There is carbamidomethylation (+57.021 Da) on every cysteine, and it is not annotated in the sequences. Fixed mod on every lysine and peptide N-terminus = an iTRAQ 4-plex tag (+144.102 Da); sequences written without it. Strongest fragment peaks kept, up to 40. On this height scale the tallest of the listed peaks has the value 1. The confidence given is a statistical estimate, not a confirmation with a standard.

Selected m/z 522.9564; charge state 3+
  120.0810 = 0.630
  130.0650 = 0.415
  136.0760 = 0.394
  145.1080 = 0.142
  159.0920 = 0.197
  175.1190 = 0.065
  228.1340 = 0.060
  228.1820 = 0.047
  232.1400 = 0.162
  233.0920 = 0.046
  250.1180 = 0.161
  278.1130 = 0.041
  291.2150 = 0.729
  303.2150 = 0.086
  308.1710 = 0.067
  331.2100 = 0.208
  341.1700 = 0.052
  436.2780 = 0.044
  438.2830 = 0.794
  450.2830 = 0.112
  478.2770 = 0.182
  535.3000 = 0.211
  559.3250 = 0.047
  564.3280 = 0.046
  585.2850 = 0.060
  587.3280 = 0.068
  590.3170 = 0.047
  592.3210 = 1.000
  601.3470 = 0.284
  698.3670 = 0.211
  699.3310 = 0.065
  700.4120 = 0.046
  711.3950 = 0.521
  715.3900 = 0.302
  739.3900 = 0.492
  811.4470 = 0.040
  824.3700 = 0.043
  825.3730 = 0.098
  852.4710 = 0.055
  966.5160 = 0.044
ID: SVFGGFINYFK
Posterior probability: 99%
Monoisotopic mass: 1565.8486 Da; Share of listed intensity explained: 83%; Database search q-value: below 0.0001; Protein's organism: Mus musculus; Residues the ladder does not order: none
Fragment ions:
120.0810 immonium F
136.0760 immonium Y
145.1080 intact tag
228.1340 int(IN)
232.1400 b1
250.1180 int(NY-CO)
278.1130 int(NY)
291.2150 y1
303.2150 a2
331.2100 b2
438.2830 y2
450.2830 a3
478.2770 b3
535.3000 b4
564.3280 a5
592.3210 b5
601.3470 y3
698.3670 y4-NH3
711.3950 a6
715.3900 y4
739.3900 b6
811.4470 y5-NH3
852.4710 b7
966.5160 b8

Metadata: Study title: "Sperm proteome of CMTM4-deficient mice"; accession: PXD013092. The sample material stems from Mus musculus. Pooled sperm proteins reduced with DTT, alkylated with iodoacetamide, trypsin digested overnight, iTRAQ labelled; analysed on a Q Exactive. Recorded for this sample: material: sperm; itraq mix: Cmtm4 knockout and wild type. Peptides were generated by digestion with trypsin. The mass spectrometer was Q Exactive.